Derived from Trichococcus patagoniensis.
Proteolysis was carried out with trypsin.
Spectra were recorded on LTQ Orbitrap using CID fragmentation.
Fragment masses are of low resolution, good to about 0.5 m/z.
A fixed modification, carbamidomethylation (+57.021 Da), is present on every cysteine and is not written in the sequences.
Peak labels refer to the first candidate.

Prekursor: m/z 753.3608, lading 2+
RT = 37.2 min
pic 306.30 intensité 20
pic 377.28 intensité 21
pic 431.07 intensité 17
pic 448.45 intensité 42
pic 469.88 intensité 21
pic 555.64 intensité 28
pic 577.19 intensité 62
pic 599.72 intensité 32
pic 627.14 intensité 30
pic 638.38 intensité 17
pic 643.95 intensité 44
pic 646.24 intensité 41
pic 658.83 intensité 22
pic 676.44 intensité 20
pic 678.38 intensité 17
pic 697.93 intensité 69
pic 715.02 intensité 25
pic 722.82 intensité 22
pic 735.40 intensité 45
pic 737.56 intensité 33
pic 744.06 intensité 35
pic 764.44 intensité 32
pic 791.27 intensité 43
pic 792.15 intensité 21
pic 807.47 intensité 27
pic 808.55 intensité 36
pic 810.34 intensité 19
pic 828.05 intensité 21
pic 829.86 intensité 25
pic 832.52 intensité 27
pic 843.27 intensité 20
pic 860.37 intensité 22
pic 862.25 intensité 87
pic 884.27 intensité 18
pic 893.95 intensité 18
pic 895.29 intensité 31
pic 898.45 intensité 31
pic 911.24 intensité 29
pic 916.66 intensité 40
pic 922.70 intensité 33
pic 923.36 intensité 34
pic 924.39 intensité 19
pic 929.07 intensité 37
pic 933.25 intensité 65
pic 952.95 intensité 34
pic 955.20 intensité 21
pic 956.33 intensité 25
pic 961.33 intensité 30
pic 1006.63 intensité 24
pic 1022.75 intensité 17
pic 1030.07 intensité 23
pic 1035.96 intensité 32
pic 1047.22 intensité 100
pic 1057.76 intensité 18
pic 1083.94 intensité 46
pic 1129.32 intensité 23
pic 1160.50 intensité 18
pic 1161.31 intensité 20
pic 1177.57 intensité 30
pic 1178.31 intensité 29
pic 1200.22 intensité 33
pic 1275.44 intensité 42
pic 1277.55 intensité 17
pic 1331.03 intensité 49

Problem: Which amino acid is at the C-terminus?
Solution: R, arginine.

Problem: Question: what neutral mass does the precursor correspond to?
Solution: Taking the proton mass 1.00728 off the m/z and then multiplying by 2 gives 1504.707 Da.

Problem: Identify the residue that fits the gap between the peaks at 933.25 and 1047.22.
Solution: Peak-to-peak difference 113.97; matches asparagine (N), residue mass 114.04.

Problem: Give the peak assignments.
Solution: 1047.22 y10 | 862.25 y8 | 933.25 y9 | 577.19 y5 | 643.95 b6 | 791.27 y7 | 1275.44 y12 | 744.06 precursor-18^2+ | 1200.22 b12 | 627.14 b6-17 | 911.24 b9-18 | 715.02 b7 | 1129.32 b11 | 377.28 y3 | 792.15 y7 isotope | 1160.50 y11 | 638.38 y12^2+ | 431.07 a4 or y4-17

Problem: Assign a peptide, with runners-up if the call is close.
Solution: MVDLNAADVEAAMR
Posterior probability: 0.99

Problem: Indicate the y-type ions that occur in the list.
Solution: y3, y5, y7, y8, y9, y10, y11 and y12.

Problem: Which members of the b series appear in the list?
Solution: b6, b7, b11 and b12.